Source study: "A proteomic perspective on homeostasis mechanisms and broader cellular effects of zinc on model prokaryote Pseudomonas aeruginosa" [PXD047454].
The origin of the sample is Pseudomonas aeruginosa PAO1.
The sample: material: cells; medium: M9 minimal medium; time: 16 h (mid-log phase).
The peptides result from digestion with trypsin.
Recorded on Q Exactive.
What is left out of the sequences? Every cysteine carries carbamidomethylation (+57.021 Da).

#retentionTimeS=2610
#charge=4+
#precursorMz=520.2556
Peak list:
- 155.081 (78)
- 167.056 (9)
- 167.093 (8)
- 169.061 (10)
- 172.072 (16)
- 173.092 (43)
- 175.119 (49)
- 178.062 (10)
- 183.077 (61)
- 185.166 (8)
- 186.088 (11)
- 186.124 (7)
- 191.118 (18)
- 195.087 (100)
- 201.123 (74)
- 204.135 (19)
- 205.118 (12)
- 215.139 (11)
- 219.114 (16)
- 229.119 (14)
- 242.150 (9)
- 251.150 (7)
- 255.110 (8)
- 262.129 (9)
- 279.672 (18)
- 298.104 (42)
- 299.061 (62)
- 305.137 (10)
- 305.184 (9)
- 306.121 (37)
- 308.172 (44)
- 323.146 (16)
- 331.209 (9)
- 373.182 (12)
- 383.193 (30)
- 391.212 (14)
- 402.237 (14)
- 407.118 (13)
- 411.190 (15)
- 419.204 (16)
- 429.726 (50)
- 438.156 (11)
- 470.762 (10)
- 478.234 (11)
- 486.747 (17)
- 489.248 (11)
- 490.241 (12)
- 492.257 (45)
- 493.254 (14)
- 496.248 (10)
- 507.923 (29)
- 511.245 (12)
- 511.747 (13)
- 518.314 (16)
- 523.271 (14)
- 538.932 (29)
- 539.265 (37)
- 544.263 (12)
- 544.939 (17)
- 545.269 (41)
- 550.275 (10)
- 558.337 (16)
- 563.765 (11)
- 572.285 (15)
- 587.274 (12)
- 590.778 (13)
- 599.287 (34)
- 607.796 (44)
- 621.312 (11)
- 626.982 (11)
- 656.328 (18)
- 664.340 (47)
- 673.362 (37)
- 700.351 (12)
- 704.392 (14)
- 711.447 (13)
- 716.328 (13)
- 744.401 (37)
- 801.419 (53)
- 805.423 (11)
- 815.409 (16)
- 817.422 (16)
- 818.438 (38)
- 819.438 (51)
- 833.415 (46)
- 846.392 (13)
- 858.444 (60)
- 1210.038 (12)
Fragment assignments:
* 204.14 = y(2)
* 305.18 = y(3)
* 402.24 = y(4)
* 558.34 = y(5)
* 279.67 = y(5)++
* 673.36 = y(6)
* 744.40 = y(7)
* 801.42 = y(8)
* 858.44 = y(9)
* 429.73 = y(9)++
* 486.75 = y(10)++
* 572.29 = y(12)++
* 607.80 = y(13)++
* 664.34 = y(14)++
* 507.92 = y(16)+++
* 186.12 = y(2)-H2O
* 478.23 = y(10)-NH3++
* 563.77 = y(12)-NH3++
* 599.29 = y(13)-NH3++
* 183.08 = b(2)-H2O
* 298.10 = b(3)-H2O
* 411.19 = b(4)-H2O
* 173.09 = a(2)
* 186.09 = int GGA
* 308.17 = int GHL
* 323.15 = int QGH
Proposed peptide: EADLQGHLANGNGGADRPTGK (prob. 0.99)
Elemental formula: C84H136N30O32; Monoisotopic mass: 2076.9937 Da; Matched intensity: 37%; Taxon: Pseudomonas aeruginosa; Order not fixed by the main ion series: E1-Q5, G6-H7, N10-G11, G20-K21